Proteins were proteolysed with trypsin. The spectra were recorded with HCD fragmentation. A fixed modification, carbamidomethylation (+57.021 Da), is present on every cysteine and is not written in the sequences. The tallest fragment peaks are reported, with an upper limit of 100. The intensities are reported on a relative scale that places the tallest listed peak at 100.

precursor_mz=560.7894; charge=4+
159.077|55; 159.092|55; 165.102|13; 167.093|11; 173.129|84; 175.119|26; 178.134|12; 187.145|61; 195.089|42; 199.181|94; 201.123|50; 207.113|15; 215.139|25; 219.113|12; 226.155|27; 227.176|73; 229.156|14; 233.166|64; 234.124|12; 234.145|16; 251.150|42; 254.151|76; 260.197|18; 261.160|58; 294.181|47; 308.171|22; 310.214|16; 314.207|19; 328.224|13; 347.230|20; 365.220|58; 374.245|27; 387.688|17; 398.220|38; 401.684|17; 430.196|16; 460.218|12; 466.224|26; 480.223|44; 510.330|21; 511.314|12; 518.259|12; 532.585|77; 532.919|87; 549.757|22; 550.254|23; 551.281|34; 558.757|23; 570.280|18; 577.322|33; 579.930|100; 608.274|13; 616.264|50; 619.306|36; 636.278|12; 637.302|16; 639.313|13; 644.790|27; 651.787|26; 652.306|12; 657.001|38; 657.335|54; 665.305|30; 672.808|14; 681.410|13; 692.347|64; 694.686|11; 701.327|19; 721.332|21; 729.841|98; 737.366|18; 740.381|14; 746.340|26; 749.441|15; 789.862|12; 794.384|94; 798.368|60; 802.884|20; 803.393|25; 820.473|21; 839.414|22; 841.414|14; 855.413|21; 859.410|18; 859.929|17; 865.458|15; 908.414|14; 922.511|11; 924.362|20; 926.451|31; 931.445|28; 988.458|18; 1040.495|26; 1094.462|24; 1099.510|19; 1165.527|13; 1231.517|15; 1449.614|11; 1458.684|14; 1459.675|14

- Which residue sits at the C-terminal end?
  K (lysine).

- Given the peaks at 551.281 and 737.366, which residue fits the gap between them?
  The step is 186.085; tryptophan (W) has residue mass 186.079 and matches it.

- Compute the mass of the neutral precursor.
  With 1.00728 as the proton mass, (m/z − 1.00728) × 4 = 2239.128 Da.

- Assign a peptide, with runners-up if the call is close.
  GTLIFLHGLGDQGHGWADAFK
Posterior probability: 0.99

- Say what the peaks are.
  159.077 b2+; 159.092 imm(W); 254.151 b3-H2O+; 294.181 y2+; 308.171 internal LHG; 310.214 internal TLI-H2O; 328.224 internal TLI; 365.220 y3+; 374.245 internal LIF; 398.220 internal FLH; 430.196 y12+++; 466.224 y8++; 532.585 y15+++; 532.919 y15+++ isotope; 549.757 y10-H2O++; 550.254 y10-NH3++; 551.281 y5+; 558.757 y10++; 570.280 y16+++; 619.306 y17+++; 636.278 y12-NH3++; 644.790 y12++; 657.001 y18+++; 657.335 y18+++ isotope; 694.686 y19+++; 701.327 y13++; 721.332 y14-NH3++; 729.841 y14++; 737.366 y6+; 789.862 y15-NH3++; 794.384 y7+; 798.368 y15++; 931.445 y8+; 988.458 y9+; 1099.510 y10-NH3+; 1458.684 y14+; 1459.675 y14+ isotope
Looks chimeric with: SIIITINSFDTELSK/3 at m/z 560.98, with 201.123 b2+; 234.145 y2+; 314.207 b3+; 347.230 y3+; 577.322 y5+; 692.347 y6+; 839.414 y7+; 926.451 y8+; 1040.495 y9+